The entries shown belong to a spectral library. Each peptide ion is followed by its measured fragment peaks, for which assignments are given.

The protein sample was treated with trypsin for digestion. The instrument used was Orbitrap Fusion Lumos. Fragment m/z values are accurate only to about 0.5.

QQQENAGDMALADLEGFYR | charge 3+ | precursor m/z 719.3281
'104.16' '26' immonium M
'110.19' '19'
'120.13' '38' immonium F
'129.22' '20'
'136.12' '31' immonium Y
'171.20' '17'
'175.13' '40' y(1)
'185.26' '20'
'187.12' '20'
'199.23' '100'
'200.19' '27'
'201.16' '24'
'227.21' '95'
'228.19' '37'
'229.26' '22'
'243.17' '22' y(3)++
'244.17' '23'
'298.20' '35'
'300.19' '19'
'316.18' '29'
'326.25' '22'
'327.24' '21'
'328.28' '23'
'425.27' '18'
'427.37' '30'
'436.29' '23'
'460.15' '18'
'461.30' '30'
'501.50' '23'
'527.27' '24'
'537.39' '24' b(10)++
'542.32' '39' y(4)
'545.38' '28'
'554.34' '19'
'588.36' '19'
'590.26' '22'
'606.22' '29'
'610.40' '26'
'611.20' '18'
'625.35' '19'
'671.30' '33' y(5)
'682.29' '21' b(6)-NH3
'691.35' '24'
'701.32' '76' y(12)++
'702.32' '38'
'710.57' '21'
'753.43' '23'
'784.40' '24' y(6)
'789.07' '17'
'799.98' '36'
'802.46' '23'
'819.50' '23'
'853.37' '26' b(8)-H2O
'854.38' '21'
'871.33' '48' b(8)
'874.53' '19'
'882.76' '19'
'883.51' '34'
'899.43' '49' y(7)
'914.68' '20'
'915.55' '52'
'965.48' '20'
'970.52' '40' y(8)
'1083.58' '23' y(9)
How sure: 99%

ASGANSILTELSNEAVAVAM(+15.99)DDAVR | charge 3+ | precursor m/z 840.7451
'120.15' '26'
'129.10' '27'
'136.24' '23'
'143.19' '27'
'146.17' '30'
'147.21' '24'
'157.11' '34' y(1)-H2O
'159.11' '23' b(2)
'171.20' '23'
'175.21' '39' y(1)
'185.18' '62'
'187.20' '21'
'199.25' '25'
'201.17' '22'
'202.20' '27'
'227.19' '25'
'232.13' '47'
'244.15' '31'
'259.15' '74'
'287.19' '58' b(4)
'315.17' '33'
'331.15' '21'
'345.21' '38' y(3)
'356.25' '37'
'374.21' '33'
'397.24' '33' y(7)++
'404.21' '40'
'444.32' '23'
'452.23' '23'
'453.22' '22'
'460.32' '33' y(4)
'503.28' '26'
'556.30' '21'
'573.26' '26' a(7) or b(12)++
'575.33' '33' y(5)
'576.21' '32'
'583.32' '35' b(7)-H2O
'601.41' '26' b(7)
'604.36' '41'
'658.30' '31'
'675.32' '63'
'682.29' '22'
'685.37' '22' b(14)-H2O++
'694.44' '45' b(14)++
'722.30' '42' y(6)
'729.42' '87'
'730.39' '22'
'774.36' '24'
'793.36' '100' y(7)
'794.31' '24' y(7) isotope
'828.42' '42'
'838.52' '43'
'875.44' '43'
'892.41' '64' y(8)
'899.45' '82'
'900.48' '23'
'951.48' '30' y(18)-H2O++
'952.46' '38'
'963.47' '93' y(9)
'988.54' '29'
'998.51' '32'
'1051.57' '25' y(20)-H2O++
'1059.52' '22'
'1062.55' '32' y(10)
How sure: 99%

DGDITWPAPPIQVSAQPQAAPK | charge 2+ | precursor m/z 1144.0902
'169.03' '8'
'175.23' '9'
'226.14' '9' y(2)-H2O
'244.10' '27' y(2)
'270.17' '13' b(3)-H2O
'288.09' '32' b(3)
'315.15' '10' y(3)
'355.28' '17'
'368.19' '8' y(4)-H2O
'369.28' '10' y(4)-NH3
'371.17' '16'
'385.25' '12'
'387.39' '10'
'389.12' '9'
'403.20' '9'
'429.20' '14'
'436.27' '14'
'440.13' '8'
'456.27' '14'
'474.27' '19' a(5)
'484.06' '26'
'485.13' '9'
'502.22' '30' b(5)
'514.24' '9' y(5)
'535.27' '13'
'542.09' '9'
'553.45' '8'
'555.32' '8'
'557.12' '16'
'567.20' '8'
'575.20' '9'
'611.39' '34' y(6)
'626.31' '8'
'638.51' '12'
'640.48' '10'
'642.35' '8'
'652.31' '10'
'654.06' '8'
'660.25' '10' a(6)
'667.99' '8' y(13)++
'670.25' '30' b(6)-H2O
'688.32' '12' b(6)
'703.35' '9'
'710.79' '10'
'716.45' '100' y(14)++
'717.31' '8'
'722.40' '8' y(7)-NH3
'751.49' '8'
'753.22' '8'
'798.31' '8'
'800.40' '9' y(16)++
'821.51' '12'
'866.58' '8'
'893.45' '10' y(17)++
'897.42' '13' y(9)
'989.45' '16'
'996.50' '9' y(10)
'1107.59' '8' y(11)-NH3
'1122.21' '9'
'1124.78' '8'
'1135.43' '9'
'1390.73' '12' b(13)
'1431.75' '16' y(14)
'1599.89' '18' y(16)
How sure: 98%

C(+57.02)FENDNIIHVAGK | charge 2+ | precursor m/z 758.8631
'110.19' '15' immonium H
'120.11' '14' immonium F
'129.09' '29' y(1)-H2O
'130.14' '12'
'133.16' '19' a(1)
'147.13' '16' y(1)
'175.26' '23'
'186.13' '11' y(2)-H2O
'189.18' '9'
'199.16' '11'
'204.21' '31' y(2)
'217.17' '13'
'230.12' '7'
'237.20' '13'
'242.23' '15'
'244.20' '7'
'251.21' '7'
'263.07' '14'
'275.21' '51' y(3)
'276.22' '12'
'280.11' '100' a(2)
'281.12' '29'
'290.12' '7' b(2)-H2O
'291.16' '7'
'303.33' '8'
'308.23' '31' b(2)
'309.16' '12'
'327.26' '7'
'341.30' '7'
'342.16' '7'
'344.17' '10'
'350.21' '7'
'374.26' '22' y(4)
'375.30' '12'
'420.10' '7'
'430.37' '8'
'437.20' '17' b(3)
'438.22' '8'
'444.33' '7'
'457.33' '9'
'474.25' '8'
'511.32' '39' y(5)
'512.33' '20'
'513.32' '8'
'542.32' '7'
'558.37' '9'
'597.26' '7'
'624.43' '13' y(6)
'625.44' '14'
'642.44' '13'
'657.53' '7' b(11)++
'741.55' '22'
'742.30' '9'
'750.30' '7'
'750.98' '9'
'852.53' '7'
'876.38' '7' b(7)-NH3
'877.32' '9'
'935.41' '7'
'967.52' '9'
'1080.62' '10' y(10)
'1081.53' '14'
'1209.65' '7' y(11)
'1210.71' '13'
How sure: 99%